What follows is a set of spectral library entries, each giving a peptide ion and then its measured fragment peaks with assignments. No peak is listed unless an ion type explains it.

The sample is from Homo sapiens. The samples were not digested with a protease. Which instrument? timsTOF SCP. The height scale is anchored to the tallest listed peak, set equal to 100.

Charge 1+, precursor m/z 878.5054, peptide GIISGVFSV
244.131 9 internal SGV
334.178 7 y(3)-H2O
352.188 17 y(3)
357.215 7 internal ISGV
371.230 11 b(4)
391.203 21 internal SGVF
400.258 9 a(5)
410.239 16 b(5)-H2O
428.254 28 b(5)
451.255 10 y(4)
490.272 8 y(5)-H2O
499.327 80 a(6)
509.311 28 b(6)-H2O
527.320 100 b(6)
577.302 11 y(6)-H2O
595.309 30 y(6)
646.395 34 a(7)
674.386 34 b(7)
708.392 11 y(7)
733.423 9 a(8)
743.405 6 b(8)-H2O
761.419 17 b(8)
860.486 15 prec-H2O
Match confidence: 99%

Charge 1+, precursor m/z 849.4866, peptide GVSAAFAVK
246.183 10 y(2)
297.159 18 b(4)-H2O
315.165 11 b(4)
317.221 42 y(3)
329.183 7 internal VSAA
358.211 25 a(5)
361.188 13 internal AAFA
368.198 16 b(5)-H2O
377.182 6 internal SAAF
386.208 21 b(5)
464.290 59 y(4)
505.273 53 a(6)
515.255 45 b(6)-H2O
533.275 67 b(6)
535.320 30 y(5)
576.316 30 a(7)
586.297 35 b(7)-H2O
604.309 100 b(7)
675.375 13 y(7)-H2O
685.372 13 b(8)-H2O
693.386 17 y(7)
703.378 19 b(8)
832.467 7 prec-NH3
Match confidence: 99%

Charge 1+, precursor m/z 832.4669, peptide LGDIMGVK
286.143 37 b(3)
302.158 10 internal IMG
303.206 51 y(3)
360.167 8 internal DIM
371.233 34 a(4)
399.226 24 b(4)
417.182 13 internal GDIM
434.246 100 y(4)
502.272 9 a(5)
530.272 16 b(5)
547.328 56 y(5)
559.294 45 a(6)
569.273 7 b(6)-H2O
587.286 44 b(6)
645.336 3 y(6)-NH3
658.360 43 a(7)
662.363 27 y(6)
668.337 9 b(7)-H2O
686.360 71 b(7)
701.363 4 y(7)-H2O
719.378 35 y(7)
Match confidence: 99%

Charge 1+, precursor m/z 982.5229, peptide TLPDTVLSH
243.113 7 y(2)
296.124 5 internal PDT-H2O
314.137 20 internal PDT
356.198 24 y(3)
413.204 9 internal PDTV
427.221 5 b(4)
455.267 5 y(4)
526.289 24 internal PDTVL
528.273 9 b(5)
538.306 4 y(5)-H2O
556.311 8 y(5)
599.337 12 a(6)
609.324 43 b(6)-H2O
613.319 19 internal PDTVLS
627.343 25 b(6)
671.345 11 y(6)
712.426 4 a(7)
740.424 12 b(7)
750.379 17 y(7)-H2O
768.389 100 y(7)
809.447 7 b(8)-H2O
827.456 9 b(8)
881.477 7 y(8)
964.517 5 prec-H2O
Match confidence: 99%